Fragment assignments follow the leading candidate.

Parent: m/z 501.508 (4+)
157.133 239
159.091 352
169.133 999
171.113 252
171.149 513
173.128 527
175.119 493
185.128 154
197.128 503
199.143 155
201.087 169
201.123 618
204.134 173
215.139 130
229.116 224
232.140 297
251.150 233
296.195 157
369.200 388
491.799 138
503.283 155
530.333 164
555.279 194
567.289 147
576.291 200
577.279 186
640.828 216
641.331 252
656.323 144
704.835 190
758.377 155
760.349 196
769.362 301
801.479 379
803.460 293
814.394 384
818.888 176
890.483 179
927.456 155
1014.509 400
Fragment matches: immonium W = 159.091, b2 = 171.113, y1 = 175.119, y2 = 232.140, internal PVV = 296.195, y3 = 369.200, y4 = 555.279, y10-H2O²⁺ = 567.289, y10²⁺ = 576.291, y5 = 656.323, y13²⁺ = 704.835, y14-H2O²⁺ = 760.349, y14²⁺ = 769.362, y7 = 814.394, y15²⁺ = 818.888, y9 = 1014.509
ID: GIPVVEDAAHSLGTTWHGR
Probability correct: 99%
Molecular formula: C88H135N27O27 | Matched intensity: 38% | Bonds covered: 12 of 18 | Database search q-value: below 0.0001 | Protein: Aminotransferase, DegT/DnrJ/EryC1/StrS family (SPO1295, Q5LTW5) | Location: 178-196 | Organism: Ruegeria pomeroyi | Precursor neutral mass: 2002.003 Da

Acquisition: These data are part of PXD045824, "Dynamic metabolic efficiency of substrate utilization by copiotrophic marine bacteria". Species in the dataset: Alteromonas macleodii and Ruegeria pomeroyi DSS-3. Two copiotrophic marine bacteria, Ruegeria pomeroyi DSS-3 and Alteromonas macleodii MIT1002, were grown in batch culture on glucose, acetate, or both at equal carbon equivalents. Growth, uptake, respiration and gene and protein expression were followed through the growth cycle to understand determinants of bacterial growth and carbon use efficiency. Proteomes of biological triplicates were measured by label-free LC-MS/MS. Protease: trypsin. Measured on Orbitrap Fusion.